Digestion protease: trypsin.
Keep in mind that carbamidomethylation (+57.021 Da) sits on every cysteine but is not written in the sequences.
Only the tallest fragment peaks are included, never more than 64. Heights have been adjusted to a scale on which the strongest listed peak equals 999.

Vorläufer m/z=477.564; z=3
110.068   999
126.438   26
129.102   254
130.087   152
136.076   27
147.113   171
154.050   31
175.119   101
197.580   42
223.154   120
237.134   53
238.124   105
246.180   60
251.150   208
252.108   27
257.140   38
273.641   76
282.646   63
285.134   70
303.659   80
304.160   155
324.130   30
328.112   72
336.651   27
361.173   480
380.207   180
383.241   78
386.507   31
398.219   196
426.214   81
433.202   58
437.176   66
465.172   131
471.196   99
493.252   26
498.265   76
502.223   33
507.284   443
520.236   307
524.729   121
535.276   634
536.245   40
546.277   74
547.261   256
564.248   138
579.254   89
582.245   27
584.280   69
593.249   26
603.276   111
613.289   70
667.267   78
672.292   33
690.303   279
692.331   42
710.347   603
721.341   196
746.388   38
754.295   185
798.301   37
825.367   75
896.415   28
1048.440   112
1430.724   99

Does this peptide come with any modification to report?
No, there is none to report.

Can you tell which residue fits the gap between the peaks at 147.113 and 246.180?
The spacing of 99.067 matches valine (V), whose residue mass is 99.068.

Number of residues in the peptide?
12 residues long.

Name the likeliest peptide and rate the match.
HLFHADPDDHVK (confident, 99%)

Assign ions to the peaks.
147.113 (y1 +K) | 246.180 (y2 +V) | 383.241 (y3 +H) | 498.265 (y4 +D) | 613.289 (y5 +D) | 710.347 (y6 +P) | 825.367 (y7 +D) | 896.415 (y8 +A) | 251.150 (b2 +HL) | 398.219 (b3 +F) | 535.276 (b4 +H) | 303.659 (b5++ +A) | 721.341 (b6 +D) | 361.173 (b6++) | 1048.440 (b9 +PDD) | 524.729 (b9++) | 593.249 (b10++ +H) | 129.102 (y1-H2O) | 130.087 (y1-NH3) | 692.331 (y6-H2O) | 380.207 (b3-H2O) | 223.154 (a2) | 507.284 (a4) | 237.134 (int HV) | 257.140 (int FH-CO) | 285.134 (int FH) | 324.130 (int HAD) | 328.112 (int DPD) | 465.172 (int PDDH) | 471.196 (int FHAD)